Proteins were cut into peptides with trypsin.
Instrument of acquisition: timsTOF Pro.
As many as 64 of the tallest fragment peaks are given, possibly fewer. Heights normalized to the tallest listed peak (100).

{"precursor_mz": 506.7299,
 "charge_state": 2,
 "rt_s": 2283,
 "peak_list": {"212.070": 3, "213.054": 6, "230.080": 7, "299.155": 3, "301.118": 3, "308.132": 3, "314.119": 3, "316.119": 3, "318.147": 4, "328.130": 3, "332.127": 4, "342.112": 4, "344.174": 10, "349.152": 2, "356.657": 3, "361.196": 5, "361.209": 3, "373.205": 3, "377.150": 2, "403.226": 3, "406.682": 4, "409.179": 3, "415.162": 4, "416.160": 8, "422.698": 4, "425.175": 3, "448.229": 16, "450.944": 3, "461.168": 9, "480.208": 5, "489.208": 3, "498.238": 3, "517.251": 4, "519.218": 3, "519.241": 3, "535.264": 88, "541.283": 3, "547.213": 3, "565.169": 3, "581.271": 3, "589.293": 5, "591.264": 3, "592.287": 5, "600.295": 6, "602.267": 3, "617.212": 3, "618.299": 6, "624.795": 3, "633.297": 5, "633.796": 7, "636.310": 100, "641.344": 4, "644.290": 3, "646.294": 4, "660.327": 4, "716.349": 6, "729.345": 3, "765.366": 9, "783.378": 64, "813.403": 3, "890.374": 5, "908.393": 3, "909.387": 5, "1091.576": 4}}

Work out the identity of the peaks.
361.196 y2+ +WR | 448.229 y3+ +S | 535.264 y4+ +S | 636.310 y5+ +T | 783.378 y6+ +F | 230.080 b2+ +DN | 377.150 b3+ +F | 344.174 y2-NH3+ | 517.251 y4-H2O+ | 618.299 y5-H2O+ | 765.366 y6-H2O+ | 212.070 b2-H2O+ | 213.054 b2-NH3+ | 461.168 b4-NH3+ | 547.213 b5-H2O+ | 349.152 a3+

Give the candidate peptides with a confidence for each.
1. DNFTSSWR - very high

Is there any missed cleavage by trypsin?
None present.

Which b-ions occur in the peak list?
b2 and b3.

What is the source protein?
Plectin (PLEC, Q15149), residues 318 to 325.